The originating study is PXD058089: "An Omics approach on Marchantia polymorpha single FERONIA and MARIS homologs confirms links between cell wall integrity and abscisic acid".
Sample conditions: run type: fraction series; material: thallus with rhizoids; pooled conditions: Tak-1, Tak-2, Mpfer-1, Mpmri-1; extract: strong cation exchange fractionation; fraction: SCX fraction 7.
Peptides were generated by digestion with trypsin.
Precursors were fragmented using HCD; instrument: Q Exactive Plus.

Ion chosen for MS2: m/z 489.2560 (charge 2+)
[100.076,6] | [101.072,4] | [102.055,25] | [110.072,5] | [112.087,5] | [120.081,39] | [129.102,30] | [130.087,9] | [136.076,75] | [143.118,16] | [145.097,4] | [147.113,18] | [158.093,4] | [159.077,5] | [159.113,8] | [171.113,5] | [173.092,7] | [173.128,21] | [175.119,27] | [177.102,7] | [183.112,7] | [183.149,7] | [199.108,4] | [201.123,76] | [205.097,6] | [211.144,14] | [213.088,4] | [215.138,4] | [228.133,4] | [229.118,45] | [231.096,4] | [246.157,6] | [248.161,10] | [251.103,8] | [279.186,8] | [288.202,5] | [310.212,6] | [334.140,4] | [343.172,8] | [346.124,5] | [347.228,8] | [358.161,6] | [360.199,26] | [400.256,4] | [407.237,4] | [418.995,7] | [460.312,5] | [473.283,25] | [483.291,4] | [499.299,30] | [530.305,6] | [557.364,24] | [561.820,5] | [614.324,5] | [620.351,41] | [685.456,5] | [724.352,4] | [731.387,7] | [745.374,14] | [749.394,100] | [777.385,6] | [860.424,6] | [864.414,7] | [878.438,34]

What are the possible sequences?
VEEFLNAR
Posterior probability: 0.99

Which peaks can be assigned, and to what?
175.119 [y1+], 246.157 [y2+], 360.199 [y3+], 473.283 [y4+], 620.351 [y5+], 749.394 [y6+], 878.438 [y7+], 229.118 [b2+], 358.161 [b3+], 158.093 [y1-NH3+], 343.172 [y3-NH3+], 731.387 [y6-H2O+], 860.424 [y7-H2O+], 201.123 [a2+], 228.133 [int(LN)], 102.055 [immonium E], 112.087 [immonium R-NH3], 120.081 [immonium F]
Further peaks fit a co-eluting peptide: KATVTEDYPLVTK [z=3] - 147.113 [y1+], 248.161 [y2+], 347.228 [y3+], 400.256 [b4+], 460.312 [y4+], 557.364 [y5+], 745.374 [b7+]